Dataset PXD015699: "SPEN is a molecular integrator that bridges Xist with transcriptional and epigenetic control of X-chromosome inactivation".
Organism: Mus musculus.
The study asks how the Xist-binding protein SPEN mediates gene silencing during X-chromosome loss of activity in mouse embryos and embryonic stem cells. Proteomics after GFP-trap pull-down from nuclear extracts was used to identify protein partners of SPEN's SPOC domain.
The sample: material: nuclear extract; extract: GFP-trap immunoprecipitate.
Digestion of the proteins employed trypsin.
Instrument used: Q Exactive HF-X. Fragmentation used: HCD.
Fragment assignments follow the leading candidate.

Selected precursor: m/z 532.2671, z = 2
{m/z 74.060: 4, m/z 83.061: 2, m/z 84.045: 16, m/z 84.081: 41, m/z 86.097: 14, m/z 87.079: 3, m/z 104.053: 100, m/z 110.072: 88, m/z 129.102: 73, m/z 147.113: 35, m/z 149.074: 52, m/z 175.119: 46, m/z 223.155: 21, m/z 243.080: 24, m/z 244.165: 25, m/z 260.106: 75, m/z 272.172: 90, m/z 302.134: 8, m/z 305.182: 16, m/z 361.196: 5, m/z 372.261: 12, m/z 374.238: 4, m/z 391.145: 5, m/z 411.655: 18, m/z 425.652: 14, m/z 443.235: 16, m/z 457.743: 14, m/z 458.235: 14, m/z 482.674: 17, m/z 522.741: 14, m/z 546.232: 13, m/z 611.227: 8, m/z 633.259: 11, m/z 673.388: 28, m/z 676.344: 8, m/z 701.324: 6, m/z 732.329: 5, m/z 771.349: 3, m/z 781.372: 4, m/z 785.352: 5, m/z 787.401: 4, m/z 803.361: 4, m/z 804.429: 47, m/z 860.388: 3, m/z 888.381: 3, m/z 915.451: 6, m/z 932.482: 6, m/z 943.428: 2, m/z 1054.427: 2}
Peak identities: 74.060 T immonium; 84.045 E-H2O immonium; 84.081 K-NH3 immonium; 104.053 M immonium; 129.102 y1-H2O; 147.113 y1; 243.080 b2-NH3; 244.165 y2; 260.106 b2; 302.134 internal TAE; 372.261 y3; 391.145 b3; 457.743 y8-H2O 2+; 458.235 y8-NH3 2+; 673.388 y6; 787.401 y7-NH3; 804.429 y7; 932.482 y8
Sequence: MQMTAEKPK (near certain, 99%)
Formula: C44H78N12O14S2; Error: -0.5 ppm; Share of listed intensity explained: 51%; Bonds covered: 6 of 8; Protein: Cytoskeleton-associated protein 2 (Ckap2, Q3V1H1); Taxon: Mus musculus; Measured neutral mass: 1062.520 Da